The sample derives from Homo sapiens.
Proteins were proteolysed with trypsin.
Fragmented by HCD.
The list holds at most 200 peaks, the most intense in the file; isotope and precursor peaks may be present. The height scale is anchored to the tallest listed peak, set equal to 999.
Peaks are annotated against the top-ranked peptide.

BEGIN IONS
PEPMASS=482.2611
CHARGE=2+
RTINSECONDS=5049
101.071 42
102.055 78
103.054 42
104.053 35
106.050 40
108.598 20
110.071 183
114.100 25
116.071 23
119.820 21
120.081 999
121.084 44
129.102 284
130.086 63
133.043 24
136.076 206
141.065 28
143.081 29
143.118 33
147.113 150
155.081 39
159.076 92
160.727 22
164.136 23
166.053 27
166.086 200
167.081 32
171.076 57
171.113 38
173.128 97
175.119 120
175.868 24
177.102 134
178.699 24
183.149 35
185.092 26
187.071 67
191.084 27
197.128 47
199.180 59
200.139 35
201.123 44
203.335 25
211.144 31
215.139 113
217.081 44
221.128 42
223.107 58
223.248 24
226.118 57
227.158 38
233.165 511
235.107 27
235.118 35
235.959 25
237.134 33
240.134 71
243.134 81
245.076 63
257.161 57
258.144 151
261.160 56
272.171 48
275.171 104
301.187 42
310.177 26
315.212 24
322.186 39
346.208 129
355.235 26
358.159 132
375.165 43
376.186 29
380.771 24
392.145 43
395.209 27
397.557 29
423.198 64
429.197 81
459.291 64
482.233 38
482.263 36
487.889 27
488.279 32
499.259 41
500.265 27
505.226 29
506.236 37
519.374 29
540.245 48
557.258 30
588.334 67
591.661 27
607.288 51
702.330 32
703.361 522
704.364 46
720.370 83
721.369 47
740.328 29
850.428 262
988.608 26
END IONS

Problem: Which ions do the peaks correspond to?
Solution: 147.113 y(1) | 275.171 y(2) | 346.208 y(3) | 459.291 y(4) | 588.334 y(5) | 703.361 y(6) | 850.428 y(7) | 261.160 b(2) | 376.186 b(3) | 505.226 b(4) | 129.102 y(1)-H2O | 130.086 y(1)-NH3 | 257.161 y(2)-H2O | 258.144 y(2)-NH3 | 233.165 a(2) | 482.263 parent^2 | 215.139 int(EL-CO) | 217.081 int(DE-CO) | 243.134 int(EL) | 245.076 int(DE) | 358.159 int(DEL) | 392.145 int(FDE) | 429.197 int(DELA) | 101.071 immonium Q | 102.055 immonium E | 120.081 immonium F | 121.084 immonium F 13C | 704.364 y(6) 13C

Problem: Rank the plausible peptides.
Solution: LFDELAQK
Confidence: confident